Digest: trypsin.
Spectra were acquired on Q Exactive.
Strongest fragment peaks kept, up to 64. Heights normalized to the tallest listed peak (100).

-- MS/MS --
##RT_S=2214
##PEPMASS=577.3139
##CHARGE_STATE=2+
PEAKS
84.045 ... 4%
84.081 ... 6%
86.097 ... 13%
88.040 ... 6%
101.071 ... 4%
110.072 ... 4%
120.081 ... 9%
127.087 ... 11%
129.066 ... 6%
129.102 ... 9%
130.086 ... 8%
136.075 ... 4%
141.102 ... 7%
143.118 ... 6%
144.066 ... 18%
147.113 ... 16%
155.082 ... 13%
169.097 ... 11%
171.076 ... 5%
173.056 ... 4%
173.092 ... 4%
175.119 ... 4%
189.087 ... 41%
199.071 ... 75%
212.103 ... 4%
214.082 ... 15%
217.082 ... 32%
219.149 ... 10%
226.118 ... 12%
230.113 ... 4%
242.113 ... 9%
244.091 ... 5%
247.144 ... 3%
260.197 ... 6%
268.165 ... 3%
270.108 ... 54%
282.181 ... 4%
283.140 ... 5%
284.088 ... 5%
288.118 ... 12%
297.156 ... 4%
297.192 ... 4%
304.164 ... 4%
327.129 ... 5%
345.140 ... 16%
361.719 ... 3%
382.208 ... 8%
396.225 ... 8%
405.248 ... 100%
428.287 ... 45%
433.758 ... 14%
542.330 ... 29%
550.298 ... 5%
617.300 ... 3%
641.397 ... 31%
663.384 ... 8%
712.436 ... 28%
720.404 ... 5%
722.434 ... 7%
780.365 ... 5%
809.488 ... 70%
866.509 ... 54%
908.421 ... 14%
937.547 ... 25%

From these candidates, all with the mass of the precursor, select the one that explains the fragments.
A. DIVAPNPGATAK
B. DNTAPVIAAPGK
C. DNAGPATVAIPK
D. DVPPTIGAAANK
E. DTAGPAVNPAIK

Final answer: E, DTAGPAVNPAIK.

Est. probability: 99%
Assignments: 84.081 -> imm(K-NH3); 86.097 -> imm(L/I); 88.040 -> a1; 101.071 -> internal AG-CO; 127.087 -> internal GP-CO; 129.066 -> internal AG; 129.102 -> y1-H2O; 130.086 -> y1-NH3; 141.102 -> internal PA-CO; 147.113 -> y1; 155.082 -> internal GP; 169.097 -> internal PA; 173.092 -> internal TA; 189.087 -> a2; 199.071 -> b2-H2O; 212.103 -> internal NP; 217.082 -> b2; 226.118 -> internal AGP; 230.113 -> internal TAG; 260.197 -> y2; 268.165 -> internal PAV; 270.108 -> b3-H2O; 282.181 -> internal PAI; 283.140 -> internal NPA; 288.118 -> b3; 297.156 -> internal AGPA; 327.129 -> b4-H2O; 345.140 -> b4; 382.208 -> internal PAVN; 396.225 -> internal NPAI; 405.248 -> y8++; 428.287 -> y4; 433.758 -> y9++; 542.330 -> y5; 550.298 -> internal PAVNPA; 641.397 -> y6; 712.436 -> y7; 809.488 -> y8; 866.509 -> y9; 937.547 -> y10